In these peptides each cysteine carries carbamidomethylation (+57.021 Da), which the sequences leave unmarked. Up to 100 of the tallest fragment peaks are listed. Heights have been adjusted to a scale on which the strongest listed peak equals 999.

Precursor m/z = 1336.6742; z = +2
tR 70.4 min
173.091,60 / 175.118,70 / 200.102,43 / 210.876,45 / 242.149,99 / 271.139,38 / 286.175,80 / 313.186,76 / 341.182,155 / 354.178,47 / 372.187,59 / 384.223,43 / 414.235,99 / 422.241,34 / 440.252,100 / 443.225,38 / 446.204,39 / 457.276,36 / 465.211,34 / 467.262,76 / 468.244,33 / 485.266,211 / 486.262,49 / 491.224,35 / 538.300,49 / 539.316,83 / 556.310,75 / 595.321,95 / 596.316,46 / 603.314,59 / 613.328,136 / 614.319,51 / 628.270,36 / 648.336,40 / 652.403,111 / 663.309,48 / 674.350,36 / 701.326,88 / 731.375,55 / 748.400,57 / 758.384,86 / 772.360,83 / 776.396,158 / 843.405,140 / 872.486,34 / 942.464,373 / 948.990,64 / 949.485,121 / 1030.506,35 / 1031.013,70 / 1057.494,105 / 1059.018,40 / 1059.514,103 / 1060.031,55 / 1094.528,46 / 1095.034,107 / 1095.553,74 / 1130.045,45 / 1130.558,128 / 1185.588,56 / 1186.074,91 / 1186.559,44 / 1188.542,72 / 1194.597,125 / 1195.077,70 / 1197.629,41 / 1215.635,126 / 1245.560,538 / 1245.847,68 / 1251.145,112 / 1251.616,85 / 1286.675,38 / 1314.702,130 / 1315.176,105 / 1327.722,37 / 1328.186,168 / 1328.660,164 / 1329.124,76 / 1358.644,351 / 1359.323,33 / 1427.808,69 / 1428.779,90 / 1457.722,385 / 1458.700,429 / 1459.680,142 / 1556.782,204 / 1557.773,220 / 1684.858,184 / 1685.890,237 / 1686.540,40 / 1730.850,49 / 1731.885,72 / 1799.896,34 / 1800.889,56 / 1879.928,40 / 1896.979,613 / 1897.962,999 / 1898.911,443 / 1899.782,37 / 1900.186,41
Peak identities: 173.091 [b2], 175.118 [y1], 200.102 [int. QA], 242.149 [int. IQ], 271.139 [int. QAA], 286.175 [b3], 313.186 [int. AIQ], 341.182 [int. PDK], 384.223 [int. AIQA], 414.235 [b4], 440.252 [int. PDKV], 457.276 [a5], 467.262 [b5-H2O], 468.244 [b5-NH3], 485.266 [b5], 538.300 [b6-H2O], 539.316 [int. PDKVV], 556.310 [b6], 595.321 [b7-H2O], 613.328 [b7], 652.403 [int. PDKVVI], 701.326 [y5], 748.400 [a8], 758.384 [b8-H2O], 772.360 [y6], 776.396 [b8], 843.405 [y7], 942.464 [y8], 948.990 [y17²⁺], 949.485 [y17²⁺+i], 1030.506 [y18²⁺], 1031.013 [y18²⁺+i], 1057.494 [y9], 1059.018 [y19²⁺], 1094.528 [y20²⁺], 1095.034 [y20²⁺+i], 1130.045 [y21²⁺], 1185.588 [y22-NH3²⁺], 1188.542 [y10], 1197.629 [b12-H2O], 1215.635 [b12], 1245.560 [y11], 1314.702 [b13], 1328.186 [prec-NH3²⁺], 1358.644 [y12], 1427.808 [b14], 1457.722 [y13], 1556.782 [y14], 1557.773 [y14+i], 1684.858 [y15], 1730.850 [b17], 1799.896 [y16], 1800.889 [y16+i], 1879.928 [y17-NH3], 1896.979 [y17]
Peptide: TAIQAAGYPDKVVIGMDVAASEFYR, 0.99
Formula: C120H186N30O37S | Theoretical neutral mass: 2671.3316 Da | Error: +0.8 ppm | Explained intensity: 59% | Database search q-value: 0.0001 | Protein match: Beta-enolase (Eno3, P21550) | Taxon: Mus musculus | Observed mass: 2671.334 Da

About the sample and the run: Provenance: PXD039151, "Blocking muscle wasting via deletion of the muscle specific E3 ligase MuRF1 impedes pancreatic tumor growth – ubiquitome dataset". Sample origin: Mus musculus. The protease used was trypsin. Recorded with HCD fragmentation (instrument: Orbitrap Fusion Lumos).